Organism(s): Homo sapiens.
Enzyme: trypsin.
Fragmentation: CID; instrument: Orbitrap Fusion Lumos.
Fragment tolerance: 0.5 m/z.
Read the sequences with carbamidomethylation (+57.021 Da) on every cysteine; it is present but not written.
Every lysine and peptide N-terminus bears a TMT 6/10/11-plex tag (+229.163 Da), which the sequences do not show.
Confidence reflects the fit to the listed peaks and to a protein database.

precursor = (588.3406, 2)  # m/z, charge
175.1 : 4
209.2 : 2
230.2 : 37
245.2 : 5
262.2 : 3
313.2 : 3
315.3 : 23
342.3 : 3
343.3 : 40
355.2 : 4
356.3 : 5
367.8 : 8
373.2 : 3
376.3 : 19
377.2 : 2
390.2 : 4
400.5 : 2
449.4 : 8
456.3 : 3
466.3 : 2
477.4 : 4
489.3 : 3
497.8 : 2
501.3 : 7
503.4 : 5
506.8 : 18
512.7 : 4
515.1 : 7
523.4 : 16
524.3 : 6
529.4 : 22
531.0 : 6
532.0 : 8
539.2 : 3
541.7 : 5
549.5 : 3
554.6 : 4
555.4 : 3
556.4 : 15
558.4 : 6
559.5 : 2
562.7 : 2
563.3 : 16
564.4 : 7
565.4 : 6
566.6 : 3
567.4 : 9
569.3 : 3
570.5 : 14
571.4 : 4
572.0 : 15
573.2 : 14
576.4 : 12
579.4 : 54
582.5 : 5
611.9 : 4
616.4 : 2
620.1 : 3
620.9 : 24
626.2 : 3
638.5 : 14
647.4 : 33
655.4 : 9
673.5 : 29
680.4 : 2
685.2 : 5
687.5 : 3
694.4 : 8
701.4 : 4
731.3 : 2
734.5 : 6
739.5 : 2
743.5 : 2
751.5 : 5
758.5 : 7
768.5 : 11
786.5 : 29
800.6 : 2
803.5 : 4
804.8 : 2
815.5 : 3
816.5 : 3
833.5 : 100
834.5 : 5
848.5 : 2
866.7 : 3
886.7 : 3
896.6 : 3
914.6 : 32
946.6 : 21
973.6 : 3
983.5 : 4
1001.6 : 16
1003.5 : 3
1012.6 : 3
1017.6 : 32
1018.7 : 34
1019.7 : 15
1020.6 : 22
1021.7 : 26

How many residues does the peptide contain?
Its length is 8 residues.

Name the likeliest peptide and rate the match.
LWGSIQSR (99%)

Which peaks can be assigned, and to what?
175.1 y1 +R | 262.2 y2 +S | 390.2 y3 +Q | 503.4 y4 +I | 647.4 y6 +GS | 833.5 y7 +W | 343.3 b1 +L | 529.4 b2 +W | 673.5 b4 +GS | 786.5 b5 +I | 914.6 b6 +Q | 1001.6 b7 +S | 245.2 y2-NH3 | 815.5 y7-H2O | 655.4 b4-H2O | 768.5 b5-H2O | 896.6 b6-H2O | 315.3 a1 | 558.4 a3 | 973.6 a7 | 579.4 precursor-H2O++ | 834.5 y7 13C

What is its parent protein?
Melanoma antigen preferentially expressed in tumors (PRAME, P78395), residues 6 to 13.

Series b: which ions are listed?
b1, b2, b4, b5, b6 and b7.